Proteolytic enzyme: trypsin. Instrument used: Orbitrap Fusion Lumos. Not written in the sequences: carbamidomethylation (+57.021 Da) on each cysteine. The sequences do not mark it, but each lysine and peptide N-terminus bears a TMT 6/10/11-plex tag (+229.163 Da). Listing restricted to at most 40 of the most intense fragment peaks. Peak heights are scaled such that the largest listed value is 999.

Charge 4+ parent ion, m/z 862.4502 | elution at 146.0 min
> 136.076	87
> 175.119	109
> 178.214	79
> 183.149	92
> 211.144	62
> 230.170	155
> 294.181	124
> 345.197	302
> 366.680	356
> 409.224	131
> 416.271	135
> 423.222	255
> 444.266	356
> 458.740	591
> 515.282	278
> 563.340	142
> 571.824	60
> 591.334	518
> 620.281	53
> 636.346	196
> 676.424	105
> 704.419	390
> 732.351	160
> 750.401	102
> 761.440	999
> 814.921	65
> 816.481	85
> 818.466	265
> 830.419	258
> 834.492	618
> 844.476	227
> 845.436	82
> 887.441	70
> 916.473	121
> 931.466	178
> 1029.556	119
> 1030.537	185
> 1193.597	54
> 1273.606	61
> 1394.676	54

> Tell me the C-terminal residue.
Arginine, R.

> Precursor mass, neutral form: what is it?
From (m/z − 1.00728) × 4 we get 3445.772 Da.

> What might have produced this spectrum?
YSHDIALLELDEPLTLNSYVTPICVADR
Confidence: 0.99
Other possibilities: nothing close

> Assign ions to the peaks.
136.076: imm Y
175.119: y1
183.149: int. PL-28
211.144: int. PL
230.170: tag ion
366.680: b4^2
423.222: b5^2
458.740: b6^2
515.282: b7^2
571.824: b8^2
620.281: y5
636.346: b9^2
732.351: b4
750.401: b11^2
814.921: b12^2
830.419: y7
845.436: b5
916.473: b6
931.466: y8
1029.556: b7
1030.537: y9
1193.597: y10
1394.676: y12

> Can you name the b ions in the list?
b4, b5, b6, b7, b8, b9, b11 and b12.